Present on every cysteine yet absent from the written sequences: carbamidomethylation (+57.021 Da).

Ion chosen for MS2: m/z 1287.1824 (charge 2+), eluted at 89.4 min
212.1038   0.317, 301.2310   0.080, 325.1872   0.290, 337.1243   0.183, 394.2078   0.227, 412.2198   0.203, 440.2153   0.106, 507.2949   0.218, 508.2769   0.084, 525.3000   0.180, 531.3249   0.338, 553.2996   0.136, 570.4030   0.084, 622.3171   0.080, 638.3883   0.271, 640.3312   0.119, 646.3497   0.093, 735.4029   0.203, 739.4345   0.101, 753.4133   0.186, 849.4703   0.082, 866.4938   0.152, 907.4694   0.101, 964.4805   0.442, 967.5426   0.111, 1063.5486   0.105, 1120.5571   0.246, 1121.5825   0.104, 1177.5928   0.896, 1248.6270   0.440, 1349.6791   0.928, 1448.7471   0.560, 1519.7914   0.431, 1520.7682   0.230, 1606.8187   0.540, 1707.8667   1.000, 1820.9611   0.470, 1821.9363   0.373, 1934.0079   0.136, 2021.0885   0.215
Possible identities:
* DIPNLSLITSAVTAGGVGNFDATALR (secure, 99%)
Theoretical neutral mass: 2572.3497 Da; Share of listed intensity explained: 85%; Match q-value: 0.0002; Protein match: Peptidase, M16 family (PBR_0432, D8DUF2); Position in protein: 562-587; Species: Segatella baroniae
Peak annotations:
1707.8667  y_18
1349.6791  y_14
1177.5928  y_12
1448.7471  y_15
1606.8187  y_17
1820.9611  y_19
964.4805  y_9
1248.6270  y_13
1519.7914  y_16
531.3249  y_5
212.1038  internal PN
325.1872  internal IPN
638.3883  internal PNLSLI
1120.5571  y_11
2021.0885  y_21
412.2198  a_4
735.4029  b_7-H2O
753.4133  b_7
525.3000  a_5
866.4938  b_8
1934.0079  y_20
553.2996  b_5
640.3312  b_6
967.5426  b_9
440.2153  b_4
1063.5486  y_10
907.4694  y_8
646.3497  y_6
849.4703  b_8-NH3
622.3171  b_6-H2O

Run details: The sample comes from Segatella baroniae B14. Proteins were digested with trypsin. Spectra from Q Exactive HF, fragmentation method HCD.